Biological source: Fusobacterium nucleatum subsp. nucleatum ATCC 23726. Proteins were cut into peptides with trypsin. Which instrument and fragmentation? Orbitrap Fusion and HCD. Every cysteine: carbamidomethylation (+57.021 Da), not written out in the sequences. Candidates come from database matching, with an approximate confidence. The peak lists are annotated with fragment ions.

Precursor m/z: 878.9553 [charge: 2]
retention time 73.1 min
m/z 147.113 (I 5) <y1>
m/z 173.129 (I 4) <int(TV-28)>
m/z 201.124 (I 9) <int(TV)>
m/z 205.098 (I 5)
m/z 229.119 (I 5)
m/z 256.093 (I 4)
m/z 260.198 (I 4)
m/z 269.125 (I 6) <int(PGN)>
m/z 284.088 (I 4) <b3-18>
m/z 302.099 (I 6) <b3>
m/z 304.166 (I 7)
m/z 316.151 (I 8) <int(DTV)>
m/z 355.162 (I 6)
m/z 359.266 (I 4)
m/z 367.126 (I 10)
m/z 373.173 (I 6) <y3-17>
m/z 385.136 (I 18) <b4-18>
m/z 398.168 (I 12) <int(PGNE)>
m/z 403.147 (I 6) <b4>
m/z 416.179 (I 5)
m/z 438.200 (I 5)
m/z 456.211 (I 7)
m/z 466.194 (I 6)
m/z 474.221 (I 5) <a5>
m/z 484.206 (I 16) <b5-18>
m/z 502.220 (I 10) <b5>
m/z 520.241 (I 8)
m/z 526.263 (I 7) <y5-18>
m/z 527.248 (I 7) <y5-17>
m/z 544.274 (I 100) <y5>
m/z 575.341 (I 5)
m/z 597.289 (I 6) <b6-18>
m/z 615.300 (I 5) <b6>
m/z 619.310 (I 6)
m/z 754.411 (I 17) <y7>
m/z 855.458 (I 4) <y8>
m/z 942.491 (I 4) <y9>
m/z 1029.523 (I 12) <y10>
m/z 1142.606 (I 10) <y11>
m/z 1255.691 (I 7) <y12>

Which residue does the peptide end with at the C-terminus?
K (lysine).

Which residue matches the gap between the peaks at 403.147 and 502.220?
The gap amounts to 99.073; the matching residue is valine (V) at residue mass 99.068.

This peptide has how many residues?
A total of 17 residues.

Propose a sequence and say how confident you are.
EGDTVIISSTPIPGNEK - high, 99%

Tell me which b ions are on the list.
b3, b4, b5 and b6.

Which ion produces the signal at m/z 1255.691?
Assignment for m/z 1255.691: y12, i.e. the last 12 residues (IISSTPIPGNEK), charge 1+.

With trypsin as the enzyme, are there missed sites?
No.

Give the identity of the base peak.
The ion y5 accounts for m/z 544.274: the last 5 residues (PGNEK), charge 1+.